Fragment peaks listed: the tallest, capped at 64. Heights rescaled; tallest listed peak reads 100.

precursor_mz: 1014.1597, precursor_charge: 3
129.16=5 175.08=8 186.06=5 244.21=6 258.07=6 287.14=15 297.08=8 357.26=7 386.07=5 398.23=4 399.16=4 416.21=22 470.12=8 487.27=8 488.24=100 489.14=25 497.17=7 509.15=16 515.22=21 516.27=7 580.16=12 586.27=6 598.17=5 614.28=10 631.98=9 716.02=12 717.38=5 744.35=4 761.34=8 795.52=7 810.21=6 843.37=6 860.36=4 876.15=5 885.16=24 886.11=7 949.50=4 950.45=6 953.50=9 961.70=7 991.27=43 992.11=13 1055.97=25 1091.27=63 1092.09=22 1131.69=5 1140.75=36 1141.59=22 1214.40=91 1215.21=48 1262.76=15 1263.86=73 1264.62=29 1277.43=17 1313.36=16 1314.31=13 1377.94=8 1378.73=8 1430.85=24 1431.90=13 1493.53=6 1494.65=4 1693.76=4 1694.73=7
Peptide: TGQEVVFVAEPDNKNTYRFELDPSER
How sure: very strong, 99%
Other contenders: nothing close
Chemical formula: C133H202N36O46
Calculated monoisotopic mass: 3039.4574 Da
Intensity explained: 62%
Cleavages seen: 12 of 25
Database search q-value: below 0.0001
Residues whose order the peaks leave open: T1-G2, P11-D12, N13-D22, P23-E25
Matched peaks:
| m/z | ion |
|---|---|
| 488.24 | y4+ |
| 1214.40 | y20++ |
| 1263.86 | y21++ |
| 1091.27 | y18++ |
| 991.27 | y16++ |
| 1140.75 | y19++ |
| 1055.97 | y17++ |
| 489.14 | y4+ 13C |
| 885.16 | y14++ |
| 416.21 | b4+ |
| 515.22 | b5+ |
| 1277.43 | b22++ |
| 1313.36 | y22++ |
| 287.14 | b3+ |
| 614.28 | b6+ |
| 175.08 | y1+ |
| 761.34 | b7+ |
| 487.27 | a5+ |
| 1377.94 | y23++ |
| 961.70 | y24+++ |
| 516.27 | b5+ 13C |
| 258.07 | b5++ |
| 399.16 | b4-NH3+ |
| 744.35 | b7-NH3+ |
| 398.23 | b4-H2O+ |
| 860.36 | b8+ |

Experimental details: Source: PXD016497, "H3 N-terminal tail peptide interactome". Source species: Xenopus laevis. Conditions of this sample: material: egg extract; extract: biotinylated H3.3 N-terminal tail peptide pull-down, streptavidin beads. The peptides come from proteins digested with trypsin. Note that the data were acquired on Orbitrap Fusion with HCD fragmentation. Expect fragment mass errors of up to 0.5 m/z.